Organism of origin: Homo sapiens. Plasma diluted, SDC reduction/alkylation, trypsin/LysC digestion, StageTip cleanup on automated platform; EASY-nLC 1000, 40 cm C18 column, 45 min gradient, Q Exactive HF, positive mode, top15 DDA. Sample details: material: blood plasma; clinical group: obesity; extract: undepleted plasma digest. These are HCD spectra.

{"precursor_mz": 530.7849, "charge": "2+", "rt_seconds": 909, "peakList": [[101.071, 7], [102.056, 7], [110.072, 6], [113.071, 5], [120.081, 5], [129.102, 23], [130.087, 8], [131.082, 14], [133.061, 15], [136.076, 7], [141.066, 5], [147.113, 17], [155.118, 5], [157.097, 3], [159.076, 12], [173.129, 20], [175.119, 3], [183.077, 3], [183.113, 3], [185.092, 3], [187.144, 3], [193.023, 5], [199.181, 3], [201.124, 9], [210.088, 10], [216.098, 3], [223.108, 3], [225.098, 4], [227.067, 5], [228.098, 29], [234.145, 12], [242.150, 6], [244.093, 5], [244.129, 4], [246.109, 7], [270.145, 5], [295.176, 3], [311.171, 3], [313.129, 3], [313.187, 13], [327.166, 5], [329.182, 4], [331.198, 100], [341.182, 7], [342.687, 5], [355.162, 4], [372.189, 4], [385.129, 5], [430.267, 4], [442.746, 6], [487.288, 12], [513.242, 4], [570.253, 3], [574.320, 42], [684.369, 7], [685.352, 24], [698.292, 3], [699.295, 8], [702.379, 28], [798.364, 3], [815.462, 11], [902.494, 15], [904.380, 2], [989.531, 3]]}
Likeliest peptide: ASSLQSGVPSK, confident, 99%
Elemental formula: C44H77N13O17; Calculated monoisotopic mass: 1059.5560 Da; Mass error: -0.7 ppm; Matched intensity: 77%; Cleavages seen: 10 of 10; Protein match: Immunoglobulin kappa variable 1-16 (IGKV1-16, P04430); Location: 73-83; Species: Homo sapiens; Observed mass: 1059.555 Da; Order taken from the database: none
Peak labels: immonium Q 101.07 | y1-H2O 129.10 | y1-NH3 130.09 | a2 131.08 | b2-H2O 141.07 | y1 147.11 | int. GV 157.10 | b2 159.08 | int. SL-CO 173.13 | int. SL-H2O 183.11 | int. PS 185.09 | int. SL 201.12 | int. QS 216.10 | b3-H2O 228.10 | y2 234.15 | int. LQ 242.15 | int. SGV 244.13 | b3 246.11 | int. SLQ-H2O 311.17 | y3-H2O 313.19 | int. SLQ 329.18 | y3 331.20 | b4-H2O 341.18 | y7-H2O 2+ 342.69 | int. QSGV 372.19 | y4 430.27 | y9-H2O 2+ 442.75 | y5 487.29 | y6 574.32 | y7-H2O 684.37 | y7-NH3 685.35 | y7 702.38 | y8 815.46 | y9 902.49 | y10 989.53